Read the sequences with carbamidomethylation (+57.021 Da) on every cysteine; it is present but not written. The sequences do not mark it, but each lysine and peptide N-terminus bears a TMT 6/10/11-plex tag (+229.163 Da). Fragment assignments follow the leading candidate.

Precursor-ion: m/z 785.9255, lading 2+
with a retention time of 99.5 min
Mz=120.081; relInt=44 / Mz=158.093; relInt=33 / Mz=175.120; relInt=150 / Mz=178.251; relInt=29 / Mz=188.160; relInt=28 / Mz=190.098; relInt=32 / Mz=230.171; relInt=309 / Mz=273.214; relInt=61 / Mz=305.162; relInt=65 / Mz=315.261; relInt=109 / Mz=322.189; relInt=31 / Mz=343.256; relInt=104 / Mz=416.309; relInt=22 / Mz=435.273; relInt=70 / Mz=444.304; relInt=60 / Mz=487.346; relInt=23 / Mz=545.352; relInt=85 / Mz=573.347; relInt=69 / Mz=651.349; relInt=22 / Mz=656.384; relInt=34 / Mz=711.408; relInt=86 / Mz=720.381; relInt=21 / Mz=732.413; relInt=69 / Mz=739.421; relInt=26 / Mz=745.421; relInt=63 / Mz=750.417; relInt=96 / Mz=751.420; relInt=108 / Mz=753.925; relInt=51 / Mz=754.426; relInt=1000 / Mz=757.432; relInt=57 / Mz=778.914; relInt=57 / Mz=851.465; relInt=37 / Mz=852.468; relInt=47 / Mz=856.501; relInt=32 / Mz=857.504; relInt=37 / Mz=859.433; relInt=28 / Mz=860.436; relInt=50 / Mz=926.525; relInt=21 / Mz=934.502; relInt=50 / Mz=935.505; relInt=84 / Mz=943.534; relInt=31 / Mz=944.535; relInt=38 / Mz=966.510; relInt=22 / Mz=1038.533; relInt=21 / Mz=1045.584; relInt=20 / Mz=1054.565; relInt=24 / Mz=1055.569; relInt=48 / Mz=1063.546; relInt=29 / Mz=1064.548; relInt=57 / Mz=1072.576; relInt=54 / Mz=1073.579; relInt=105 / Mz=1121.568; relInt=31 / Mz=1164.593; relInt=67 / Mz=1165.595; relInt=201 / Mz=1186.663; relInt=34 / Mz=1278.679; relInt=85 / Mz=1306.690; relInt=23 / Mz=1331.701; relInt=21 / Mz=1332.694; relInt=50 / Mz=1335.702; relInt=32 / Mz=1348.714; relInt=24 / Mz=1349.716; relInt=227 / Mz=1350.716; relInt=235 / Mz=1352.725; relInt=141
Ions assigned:
y1 +R	175.120
y2 +F	322.189
y3 +I	435.273
y5 +SE	651.349
y6 +V	750.417
y7 +T	851.465
b1 +L	343.256
b2 +T	444.304
b3 +E	573.347
b4 +M(+15.99)	720.381
y1-NH3	158.093
y2-NH3	305.162
y6-H2O	732.413
y8-CH4SO	934.502
y9-CH4SO	1063.546
y10-CH4SO	1164.593
b4-CH4SO	656.384
b5-CH4SO	757.432
b6-CH4SO	856.501
b7-CH4SO	943.534
b8-CH4SO	1072.576
a1	315.261
a2	416.309
a3	545.352
p-CH4SO++	753.925
imm(F)	120.081
intact tag	230.171
First choice: LTEM(+15.99)TVSEIFR
Conf.: high, 99%
Could also be: nothing close
Mods: oxidation on M4
Theoretical neutral mass: 1569.8275 Da
Matched intensity: 36%
Bonds covered: 9 of 10
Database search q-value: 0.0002
Observed mass: 1569.836 Da
Residues the ladder does not order: S7-E8

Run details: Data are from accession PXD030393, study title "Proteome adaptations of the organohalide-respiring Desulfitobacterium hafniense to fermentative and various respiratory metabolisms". organism=Desulfitobacterium hafniense DCB-2. Conditions of this sample: strain: DCB-2; material: cells; extract: OFF-Gel peptide fraction; fraction: 02. The sample was digested using trypsin. Measured on Orbitrap Fusion Lumos (HCD).